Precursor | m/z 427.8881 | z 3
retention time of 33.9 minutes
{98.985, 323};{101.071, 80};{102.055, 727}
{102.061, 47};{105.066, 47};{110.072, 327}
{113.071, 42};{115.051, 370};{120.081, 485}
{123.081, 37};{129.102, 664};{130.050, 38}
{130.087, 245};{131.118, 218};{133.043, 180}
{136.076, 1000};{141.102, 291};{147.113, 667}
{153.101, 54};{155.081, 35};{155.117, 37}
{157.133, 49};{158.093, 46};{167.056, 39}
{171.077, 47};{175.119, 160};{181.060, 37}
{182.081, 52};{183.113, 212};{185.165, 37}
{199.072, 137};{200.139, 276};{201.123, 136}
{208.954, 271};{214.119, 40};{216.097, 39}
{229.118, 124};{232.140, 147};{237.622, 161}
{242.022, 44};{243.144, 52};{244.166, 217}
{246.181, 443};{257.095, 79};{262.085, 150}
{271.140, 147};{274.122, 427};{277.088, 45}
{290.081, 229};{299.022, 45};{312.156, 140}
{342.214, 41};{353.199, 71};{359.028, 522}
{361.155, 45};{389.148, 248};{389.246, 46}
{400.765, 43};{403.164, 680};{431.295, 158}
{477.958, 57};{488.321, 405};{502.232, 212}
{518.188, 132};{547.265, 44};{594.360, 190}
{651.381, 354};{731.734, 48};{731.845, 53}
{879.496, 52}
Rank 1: IC(cam)EVEYK(gg)VK
Assignment confidence: very high, 99%
Theoretical neutral mass: 1280.6435 Da
Error: -0.8 ppm
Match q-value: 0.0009
Protein: Deoxynucleoside triphosphate triphosphohydrolase SAMHD1 (Samhd1, Q60710)
Residues whose order the peaks leave open: I1-C2
Annotation: 147.113 y1; 246.181 y2; 488.321 y3; 651.381 y4; 879.496 y6; 274.122 b2; 403.164 b3; 502.232 b4; 129.102 y1-H2O; 130.087 y1-NH3; 389.148 int(C(cam)EV); 518.188 int(C(cam)EVE); 102.055 Imm-E; 133.043 Imm-C(cam); 136.076 Imm-Y

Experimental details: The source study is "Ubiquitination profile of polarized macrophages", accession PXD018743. The sample was taken from Mus musculus. The study profiles protein ubiquitination in mouse macrophages polarized by different stimuli. Macrophages treated with PBS (control), LPS (pro-inflammatory) or IL-4 (alternative stimulation) were subjected to ubiquitin-remnant (K-ε-GG) peptide enrichment and label-free LC-MS/MS, one run per condition. Experimental condition: material: macrophages; treatment: vehicle (PBS); extract: K-ε-GG ubiquitin remnant peptide enrichment. The protein sample was treated with trypsin for digestion. Recorded with HCD fragmentation (instrument: Q Exactive).